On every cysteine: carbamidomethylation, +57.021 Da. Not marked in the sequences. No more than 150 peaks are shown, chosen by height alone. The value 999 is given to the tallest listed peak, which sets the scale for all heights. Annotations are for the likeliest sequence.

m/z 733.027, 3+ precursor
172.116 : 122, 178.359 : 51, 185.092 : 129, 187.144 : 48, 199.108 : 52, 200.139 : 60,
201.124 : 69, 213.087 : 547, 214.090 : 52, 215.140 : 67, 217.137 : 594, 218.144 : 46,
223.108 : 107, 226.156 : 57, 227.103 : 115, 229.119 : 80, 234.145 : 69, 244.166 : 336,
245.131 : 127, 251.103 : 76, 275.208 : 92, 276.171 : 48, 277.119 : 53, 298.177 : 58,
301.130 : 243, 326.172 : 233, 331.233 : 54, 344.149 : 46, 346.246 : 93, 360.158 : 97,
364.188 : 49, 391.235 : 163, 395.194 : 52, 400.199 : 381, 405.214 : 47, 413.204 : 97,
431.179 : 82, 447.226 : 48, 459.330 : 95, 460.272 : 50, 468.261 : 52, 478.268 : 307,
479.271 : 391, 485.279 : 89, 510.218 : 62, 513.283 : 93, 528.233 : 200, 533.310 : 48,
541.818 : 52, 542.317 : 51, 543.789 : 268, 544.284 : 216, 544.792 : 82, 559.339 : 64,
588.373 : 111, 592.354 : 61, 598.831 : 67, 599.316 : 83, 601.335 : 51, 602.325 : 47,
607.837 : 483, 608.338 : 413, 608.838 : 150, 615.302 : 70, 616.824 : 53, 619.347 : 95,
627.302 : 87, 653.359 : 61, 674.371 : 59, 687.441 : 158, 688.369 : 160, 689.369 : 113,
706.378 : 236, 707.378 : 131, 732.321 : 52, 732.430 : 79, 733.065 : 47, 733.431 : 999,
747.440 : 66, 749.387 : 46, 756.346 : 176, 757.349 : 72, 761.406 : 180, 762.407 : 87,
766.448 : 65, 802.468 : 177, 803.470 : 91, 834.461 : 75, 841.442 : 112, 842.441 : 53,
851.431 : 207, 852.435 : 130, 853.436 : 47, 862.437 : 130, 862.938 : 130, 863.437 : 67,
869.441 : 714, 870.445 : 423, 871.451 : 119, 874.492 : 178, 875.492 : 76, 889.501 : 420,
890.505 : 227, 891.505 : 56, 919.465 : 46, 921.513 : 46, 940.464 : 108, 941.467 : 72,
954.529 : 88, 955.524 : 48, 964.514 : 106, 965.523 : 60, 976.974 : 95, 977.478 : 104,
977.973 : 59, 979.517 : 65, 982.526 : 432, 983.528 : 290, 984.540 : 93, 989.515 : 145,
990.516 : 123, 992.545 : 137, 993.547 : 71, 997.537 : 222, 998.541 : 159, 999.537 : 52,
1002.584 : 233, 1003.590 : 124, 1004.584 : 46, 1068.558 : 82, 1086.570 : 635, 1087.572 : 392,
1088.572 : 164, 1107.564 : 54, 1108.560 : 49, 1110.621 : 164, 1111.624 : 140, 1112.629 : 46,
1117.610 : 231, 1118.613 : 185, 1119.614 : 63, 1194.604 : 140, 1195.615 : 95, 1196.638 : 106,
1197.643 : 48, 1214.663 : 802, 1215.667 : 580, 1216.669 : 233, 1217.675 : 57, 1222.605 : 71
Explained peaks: 217.137: a(2) | 226.156: y(2)-H2O | 244.166: y(2) | 245.131: b(2) | 360.158: b(3) | 391.235: y(3) | 653.359: y(5) | 749.387: y(12)++ | 766.448: y(6) | 862.437: y(14)++ | 862.938: y(14)++ isotope | 863.437: y(14)++ 2nd isotope | 919.465: y(15)++ | 976.974: y(16)++ | 977.478: y(16)++ isotope | 977.973: y(16)++ 2nd isotope | 992.545: y(8) | 993.547: y(8) isotope | 1107.564: y(9) | 1108.560: y(9) isotope | 1222.605: y(10)
Rank 1: MIDNPEFKDDPELYVFPK (confidence 0.90)
Share of listed intensity explained: 12%
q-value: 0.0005
Peptide ends: one end was not made by the enzyme
Stretches of unproven order: M1-I2, P5-E6, F7-K8, P11-E12, Y14-V15, P17-K18

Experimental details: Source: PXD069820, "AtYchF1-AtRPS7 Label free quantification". Species: Arabidopsis thaliana. Enzyme: trypsin. Setup: Orbitrap Fusion Lumos, HCD.